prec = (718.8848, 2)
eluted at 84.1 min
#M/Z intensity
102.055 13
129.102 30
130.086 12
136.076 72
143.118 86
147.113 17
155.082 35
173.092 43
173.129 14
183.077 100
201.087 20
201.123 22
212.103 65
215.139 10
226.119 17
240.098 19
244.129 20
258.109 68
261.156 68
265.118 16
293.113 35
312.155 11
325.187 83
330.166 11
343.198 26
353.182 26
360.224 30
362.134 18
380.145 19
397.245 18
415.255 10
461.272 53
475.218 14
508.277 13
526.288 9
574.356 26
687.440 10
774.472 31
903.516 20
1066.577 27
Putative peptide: EAGIYESLLTVNK (99%)
Mods: none
Mass error: -0.6 ppm
Matched intensity: 73%
Backbone bonds with an ion: 11 of 12
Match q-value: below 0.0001
Protein match: Succinate--CoA ligase [ADP-forming] subunit alpha (sucD, P66866)
Protein positions: 290-302
Species: Staphylococcus aureus
Interpreted peaks:
a1 102.06
y1-H2O 129.10
y1-NH3 130.09
Imm-Y 136.08
y1 147.11
a2 173.09
int(SL-CO) 173.13
b2-H2O 183.08
b2 201.09
int(SL) 201.12
int(LT) 215.14
b3-H2O 240.10
y2-NH3 244.13
b3 258.11
y2 261.16
int(YE-CO) 265.12
int(YE) 293.11
int(ESL-H2O) 312.16
int(ESL) 330.17
y3-NH3 343.20
b4-H2O 353.18
y3 360.22
int(YES-H2O) 362.13
int(YES) 380.15
int(SLLT) 415.26
y4 461.27
y5 574.36
y6 687.44
y7 774.47
y8 903.52
y9 1066.58

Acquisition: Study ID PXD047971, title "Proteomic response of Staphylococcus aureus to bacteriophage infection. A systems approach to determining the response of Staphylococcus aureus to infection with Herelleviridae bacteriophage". Sample organism: Staphylococcus aureus. Sample conditions: strain: SA191REV (sequence type 239); material: cells; medium: LB. Proteolysis: trypsin. Mass spectrometer: Q Exactive HF.